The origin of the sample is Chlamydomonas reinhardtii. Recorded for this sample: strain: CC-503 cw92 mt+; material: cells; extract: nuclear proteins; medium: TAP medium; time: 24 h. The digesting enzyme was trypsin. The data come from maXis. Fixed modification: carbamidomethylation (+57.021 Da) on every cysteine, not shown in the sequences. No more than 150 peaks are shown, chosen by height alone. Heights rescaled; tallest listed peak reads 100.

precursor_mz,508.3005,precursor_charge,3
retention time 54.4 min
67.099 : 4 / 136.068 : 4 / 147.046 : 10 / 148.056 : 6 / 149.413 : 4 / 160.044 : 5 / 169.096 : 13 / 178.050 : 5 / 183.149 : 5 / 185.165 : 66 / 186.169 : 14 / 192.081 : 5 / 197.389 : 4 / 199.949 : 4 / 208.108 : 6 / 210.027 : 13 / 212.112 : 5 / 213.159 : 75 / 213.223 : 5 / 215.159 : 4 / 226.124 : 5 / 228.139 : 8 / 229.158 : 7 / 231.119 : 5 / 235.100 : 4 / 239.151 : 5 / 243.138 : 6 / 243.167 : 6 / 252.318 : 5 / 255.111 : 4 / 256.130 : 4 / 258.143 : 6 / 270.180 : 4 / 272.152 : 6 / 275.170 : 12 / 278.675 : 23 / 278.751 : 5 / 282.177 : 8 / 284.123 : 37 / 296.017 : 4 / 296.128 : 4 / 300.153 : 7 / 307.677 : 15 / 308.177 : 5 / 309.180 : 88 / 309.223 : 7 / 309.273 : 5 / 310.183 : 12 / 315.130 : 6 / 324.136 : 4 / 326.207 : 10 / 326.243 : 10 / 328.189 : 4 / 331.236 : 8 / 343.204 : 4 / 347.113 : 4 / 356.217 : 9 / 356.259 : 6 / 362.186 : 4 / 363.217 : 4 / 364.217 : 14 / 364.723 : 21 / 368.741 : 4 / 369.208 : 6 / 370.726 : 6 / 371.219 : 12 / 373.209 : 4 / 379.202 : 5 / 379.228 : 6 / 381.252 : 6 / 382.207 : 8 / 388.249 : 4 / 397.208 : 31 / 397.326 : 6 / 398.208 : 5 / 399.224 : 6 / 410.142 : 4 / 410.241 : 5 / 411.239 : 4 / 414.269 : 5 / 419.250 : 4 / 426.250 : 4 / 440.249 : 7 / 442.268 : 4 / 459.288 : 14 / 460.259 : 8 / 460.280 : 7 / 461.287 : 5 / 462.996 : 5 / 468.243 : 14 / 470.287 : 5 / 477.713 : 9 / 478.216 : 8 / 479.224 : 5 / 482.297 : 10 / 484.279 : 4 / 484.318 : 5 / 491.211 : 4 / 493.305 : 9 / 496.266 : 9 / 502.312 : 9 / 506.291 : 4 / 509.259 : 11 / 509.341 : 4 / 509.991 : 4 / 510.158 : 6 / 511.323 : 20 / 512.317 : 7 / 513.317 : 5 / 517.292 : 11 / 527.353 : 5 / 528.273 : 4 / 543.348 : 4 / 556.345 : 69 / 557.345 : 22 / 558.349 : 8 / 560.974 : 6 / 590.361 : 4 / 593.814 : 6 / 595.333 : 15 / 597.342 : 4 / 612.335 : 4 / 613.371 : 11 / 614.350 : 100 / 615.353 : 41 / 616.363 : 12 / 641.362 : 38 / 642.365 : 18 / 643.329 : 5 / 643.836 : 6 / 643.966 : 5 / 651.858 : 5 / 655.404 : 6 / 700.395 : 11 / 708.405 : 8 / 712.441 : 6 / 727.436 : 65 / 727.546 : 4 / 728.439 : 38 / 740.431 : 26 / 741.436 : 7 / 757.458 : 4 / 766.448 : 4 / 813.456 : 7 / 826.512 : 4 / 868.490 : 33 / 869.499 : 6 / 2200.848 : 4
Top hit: LRELEVQVPALQK - 99%
Mods: none | Precursor error: -5.4 ppm | Intensity explained: 20% | Cleavages seen: 8 of 12 | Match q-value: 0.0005 | Protein match: Uncharacterized protein (CHLRE_06g259100v5, A0A2K3DMK6) | Location: 592-604 | Species: Chlamydomonas reinhardtii
Peak labels: 258.14 is y2-NH3+; 275.17 is y2+; 278.68 is y5++; 370.73 is b6++; 382.21 is b3-NH3+; 388.25 is y3+; 442.27 is y4-NH3+; 459.29 is y4+; 484.28 is b8++; 506.29 is y9++; 512.32 is b4+; 556.35 is y5+; 557.35 is y5+ isotope; 558.35 is y5+ 2nd isotope; 641.36 is b5+; 642.37 is b5+ isotope; 655.40 is y6+; 740.43 is b6+; 741.44 is b6+ isotope; 766.45 is y7-NH3+; 868.49 is b7+; 869.50 is b7+ isotope